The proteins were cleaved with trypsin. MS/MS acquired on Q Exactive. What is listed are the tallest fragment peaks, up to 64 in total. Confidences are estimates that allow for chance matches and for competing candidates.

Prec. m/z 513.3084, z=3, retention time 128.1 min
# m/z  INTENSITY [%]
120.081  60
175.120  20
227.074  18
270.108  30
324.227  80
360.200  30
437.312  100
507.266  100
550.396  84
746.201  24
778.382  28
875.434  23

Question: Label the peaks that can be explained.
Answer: 175.120 = y1, 360.200 = y3, 507.266 = y4, 778.382 = y7, 875.434 = y8, 324.227 = b3, 437.312 = b4, 550.396 = b5, 270.108 = internal-PGD, 120.081 = imm. F

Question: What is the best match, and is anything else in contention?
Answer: LPLLLIPGDVFANR, 0.99

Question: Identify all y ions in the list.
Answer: y1, y3, y4, y7 and y8.

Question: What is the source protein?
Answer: 3D-(3,5/4)-trihydroxycyclohexane-1,2-dione hydrolase (Pden_1675, A1B2M8), residues 108 to 121.

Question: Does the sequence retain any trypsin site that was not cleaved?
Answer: No site was missed.

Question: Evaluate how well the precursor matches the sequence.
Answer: The calculated m/z is 513.3082, so the error is +0.4 ppm.